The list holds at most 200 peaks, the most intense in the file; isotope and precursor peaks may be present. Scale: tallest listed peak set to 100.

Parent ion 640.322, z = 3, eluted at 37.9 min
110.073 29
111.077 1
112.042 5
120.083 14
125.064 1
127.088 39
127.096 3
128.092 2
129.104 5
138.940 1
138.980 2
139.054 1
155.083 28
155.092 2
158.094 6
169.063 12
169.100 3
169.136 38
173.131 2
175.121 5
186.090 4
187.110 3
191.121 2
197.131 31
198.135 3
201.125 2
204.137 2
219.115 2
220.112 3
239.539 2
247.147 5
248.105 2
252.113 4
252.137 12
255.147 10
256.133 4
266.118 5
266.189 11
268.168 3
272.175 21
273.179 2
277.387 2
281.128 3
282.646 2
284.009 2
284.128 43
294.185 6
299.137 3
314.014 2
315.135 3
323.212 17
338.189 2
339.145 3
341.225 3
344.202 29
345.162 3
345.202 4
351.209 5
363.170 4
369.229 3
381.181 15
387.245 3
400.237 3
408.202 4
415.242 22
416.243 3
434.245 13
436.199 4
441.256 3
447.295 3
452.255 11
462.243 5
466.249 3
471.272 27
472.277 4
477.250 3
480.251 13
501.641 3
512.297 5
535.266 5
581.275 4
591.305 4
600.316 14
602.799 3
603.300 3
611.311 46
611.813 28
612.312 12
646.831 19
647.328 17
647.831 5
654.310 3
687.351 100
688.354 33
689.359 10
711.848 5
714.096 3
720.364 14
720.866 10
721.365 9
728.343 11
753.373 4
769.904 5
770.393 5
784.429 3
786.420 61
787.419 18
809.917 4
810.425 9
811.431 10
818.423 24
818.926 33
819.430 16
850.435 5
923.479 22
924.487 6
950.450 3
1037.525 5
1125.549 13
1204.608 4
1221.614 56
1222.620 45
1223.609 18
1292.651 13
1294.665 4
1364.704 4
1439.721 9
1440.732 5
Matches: {"[+42.0106]-SGPPVFAPSNHVSEAQPR": "almost certain"}
Modified residues: acetylation on the N-terminus
Formula: C84H127N25O27
Calculated monoisotopic mass: 1917.9333 Da
From protein: Pleckstrin homology domain-containing family O member 2 (PLEKHO2, Q8TD55)
Protein positions: 180-197
Taxon: Homo sapiens
Neutral mass: 1917.944 Da
Order taken from the database: S1-P3, P8-S9
Fragment matches: y1 175.121, y2 272.175, y3 400.237, y4 471.272, y5 600.316, y6 687.351, y7 786.420, y8 923.479, y8^2+ 462.243, y9 1037.525, y11 1221.614, y11^2+ 611.311, y12 1292.651, y12^2+ 646.831, y13 1439.721, y13^2+ 720.364, y14^2+ 769.904, y15^2+ 818.423, b3 284.128, b4 381.181, b5 480.251, y1-NH3 158.094, y2-NH3 255.147, y11-NH3^2+ 602.799, y13-NH3^2+ 711.848, y15-NH3^2+ 809.917, b2-H2O 169.063, b3-H2O 266.118, b4-H2O 363.170, a3 256.133, a5 452.255, int(GP-CO) 127.088, int(GP) 155.083, int(AP) 169.100, int(PV-CO) 169.136, int(VS) 187.110, int(FA-CO) 191.121, int(PV) 197.131, int(FA) 219.115, int(VF) 247.147, int(NH) 252.113, int(GPP) 252.137, int(PSN-H2O) 281.128, int(PPV) 294.185, int(PSN) 299.137, int(SNH) 339.145, int(PVF) 344.202, int(GPPV) 351.209, int(PVFA) 415.242, int(PSNH) 436.199, int(PPVF) 441.256, int(PSNHV) 535.266, Imm-H 110.073, Imm-F 120.083, Imm-H iso1 111.077, int(GP-CO) iso1 128.092, int(PV) iso1 198.135, y2 iso1 273.179, int(PVF) iso1 345.202, int(PVFA) iso1 416.243, y4 iso1 472.277, y11-NH3^2+ iso1 603.300, y11^2+ iso1 611.813, y11^2+ iso2 612.312, y12^2+ iso1 647.328, y12^2+ iso2 647.831, y6 iso1 688.354, y6 iso2 689.359, y13^2+ iso1 720.866, y13^2+ iso2 721.365, y7 iso1 787.419, y15^2+ iso1 818.926, y15^2+ iso2 819.430, y8 iso1 924.487, y11 iso1 1222.620, y13 iso1 1440.732

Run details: This one is from Homo sapiens. Peptides were fragmented with HCD.